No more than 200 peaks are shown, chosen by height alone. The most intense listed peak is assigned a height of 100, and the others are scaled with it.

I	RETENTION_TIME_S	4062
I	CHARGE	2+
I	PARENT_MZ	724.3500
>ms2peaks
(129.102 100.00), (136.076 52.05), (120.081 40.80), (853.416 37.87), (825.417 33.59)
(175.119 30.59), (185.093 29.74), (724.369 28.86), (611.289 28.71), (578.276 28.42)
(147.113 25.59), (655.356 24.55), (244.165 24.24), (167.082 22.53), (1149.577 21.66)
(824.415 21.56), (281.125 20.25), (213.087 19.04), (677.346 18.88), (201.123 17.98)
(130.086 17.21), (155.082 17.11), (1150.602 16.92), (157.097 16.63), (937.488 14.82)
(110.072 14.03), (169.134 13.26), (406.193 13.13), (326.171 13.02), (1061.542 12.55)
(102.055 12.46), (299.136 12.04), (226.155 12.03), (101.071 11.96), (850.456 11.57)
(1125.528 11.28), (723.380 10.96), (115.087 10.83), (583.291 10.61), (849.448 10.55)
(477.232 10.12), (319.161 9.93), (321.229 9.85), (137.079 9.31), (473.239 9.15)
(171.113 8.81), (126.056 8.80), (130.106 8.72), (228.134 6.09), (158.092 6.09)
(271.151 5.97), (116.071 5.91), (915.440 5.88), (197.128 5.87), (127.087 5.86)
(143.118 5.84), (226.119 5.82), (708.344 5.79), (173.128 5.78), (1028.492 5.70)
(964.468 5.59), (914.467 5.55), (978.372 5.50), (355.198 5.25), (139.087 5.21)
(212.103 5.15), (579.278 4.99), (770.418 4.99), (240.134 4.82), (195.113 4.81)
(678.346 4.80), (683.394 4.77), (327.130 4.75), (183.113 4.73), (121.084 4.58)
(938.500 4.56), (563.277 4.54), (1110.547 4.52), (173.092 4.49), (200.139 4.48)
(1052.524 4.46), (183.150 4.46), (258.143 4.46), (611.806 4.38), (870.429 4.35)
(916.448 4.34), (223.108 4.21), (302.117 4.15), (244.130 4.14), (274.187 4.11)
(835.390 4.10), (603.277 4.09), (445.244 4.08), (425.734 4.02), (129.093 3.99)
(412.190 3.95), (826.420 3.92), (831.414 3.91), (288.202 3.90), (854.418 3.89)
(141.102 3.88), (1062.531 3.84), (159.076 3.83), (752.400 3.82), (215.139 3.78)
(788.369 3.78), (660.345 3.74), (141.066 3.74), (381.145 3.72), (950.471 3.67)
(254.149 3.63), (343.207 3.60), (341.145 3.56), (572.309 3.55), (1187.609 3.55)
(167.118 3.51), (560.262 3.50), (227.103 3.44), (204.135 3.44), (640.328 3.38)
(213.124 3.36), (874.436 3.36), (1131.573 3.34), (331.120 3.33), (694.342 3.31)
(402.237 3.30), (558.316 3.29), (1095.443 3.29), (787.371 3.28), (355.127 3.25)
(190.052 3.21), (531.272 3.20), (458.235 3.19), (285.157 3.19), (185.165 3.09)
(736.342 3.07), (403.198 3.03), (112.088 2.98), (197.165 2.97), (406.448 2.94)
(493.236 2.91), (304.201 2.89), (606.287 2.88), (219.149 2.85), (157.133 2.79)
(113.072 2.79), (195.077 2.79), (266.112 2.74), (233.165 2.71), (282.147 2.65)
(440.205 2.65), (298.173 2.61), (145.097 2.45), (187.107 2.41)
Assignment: PSNPDLFVTASGDK
P(correct): 90%
Mods: none; Chemical formula: C63H98N16O23; Monoisotopic mass: 1446.6991 Da; Error: -9.4 ppm; Share of listed intensity explained: 39%; Cleavages seen: 11 of 13; Organism: Homo sapiens; Measured neutral mass: 1446.685 Da; Stretches of unproven order: P1-S2, G12-D13
Peaks accounted for:
| m/z | ion |
|---|---|
| 147.113 | y1 |
| 319.161 | y3 |
| 406.193 | y4 |
| 477.232 | y5 |
| 578.276 | y6 |
| 677.346 | y7 |
| 824.415 | y8 |
| 937.488 | y9 |
| 1052.524 | y10 |
| 1149.577 | y11 |
| 185.093 | b2 |
| 299.136 | b3 |
| 870.429 | b8 |
| 129.102 | y1-H2O |
| 130.086 | y1-NH3 |
| 244.130 | y2-H2O |
| 560.262 | y6-H2O |
| 1131.573 | y11-H2O |
| 167.082 | b2-H2O |
| 281.125 | b3-H2O |
| 606.287 | b6-H2O |
| 853.416 | b8-NH3 |
| 157.097 | a2 |
| 326.171 | int. PDL |
| 327.130 | int. NPD |
| 473.239 | int. PDLF |
| 572.309 | int. PDLFV |
| 120.081 | immonium F |
| 121.084 | immonium F+i |
| 130.106 | y1-H2O+i |
| 579.278 | y6+i |
| 678.346 | y7+i |
| 854.418 | b8-NH3+i |

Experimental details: Sample source (organism): Homo sapiens. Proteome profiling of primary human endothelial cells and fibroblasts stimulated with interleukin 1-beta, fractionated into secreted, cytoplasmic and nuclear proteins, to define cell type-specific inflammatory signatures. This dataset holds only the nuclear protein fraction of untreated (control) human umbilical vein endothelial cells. Experimental condition: strain: primary human umbilical vein endothelial cells (HUVEC); material: cells; extract: nuclear protein fraction; treatment: untreated control; method: Q Exactive, data-dependent label-free. Fragmentation was done with HCD.